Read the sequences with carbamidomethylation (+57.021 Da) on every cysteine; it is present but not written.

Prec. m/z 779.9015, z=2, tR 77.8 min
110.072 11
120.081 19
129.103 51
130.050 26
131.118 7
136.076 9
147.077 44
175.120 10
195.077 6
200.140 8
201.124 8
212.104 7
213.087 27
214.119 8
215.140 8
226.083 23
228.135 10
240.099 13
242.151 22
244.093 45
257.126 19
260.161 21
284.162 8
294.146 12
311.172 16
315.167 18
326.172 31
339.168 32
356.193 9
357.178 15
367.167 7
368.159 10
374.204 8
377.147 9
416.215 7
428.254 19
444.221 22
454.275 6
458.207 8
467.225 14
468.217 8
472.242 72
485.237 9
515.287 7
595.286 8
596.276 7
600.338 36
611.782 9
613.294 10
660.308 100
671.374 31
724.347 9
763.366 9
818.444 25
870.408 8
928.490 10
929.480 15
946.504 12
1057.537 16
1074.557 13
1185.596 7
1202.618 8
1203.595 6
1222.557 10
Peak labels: y4 472.242, b2 244.093, y1 147.077, y5 600.338, b3-H2O 339.168, internal PDI 326.172, y6 671.374, internal PD 213.087, y1-NH3 130.050, y7 818.444, b2-H2O 226.083, y2-H2O 242.151, y2 260.161, internal QQ 257.126, immonium F 120.081, y9-NH3 1057.537, y8-NH3 929.480, b3 357.178, b4-H2O 467.225, y9 1074.557, y8 946.504, y8-H2O 928.490, b5 613.294, internal NL 228.135, b4 485.237, internal NLQ 356.193, b5-H2O 595.286, b7-H2O 870.408, y10 1202.618, internal AK 200.140, y10-NH3 1185.596
Suggested sequence: ENLQQQFAKPDIQ - 99%
Molecular formula: C68H107N19O23; Calculated mass: 1557.7787 Da; Intensity explained: 59%; Protein: procollagen-proline 3-dioxygenase (NEMVEDRAFT_v1g182009, A7RU51); Location: 483-495; Species: Nematostella vectensis; Precursor neutral mass: 1557.788 Da; Stretches of unproven order: E1-N2, P10-D11

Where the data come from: This sample is of Nematostella vectensis origin. The protein sample was treated with trypsin for digestion. These are HCD spectra acquired on Q Exactive.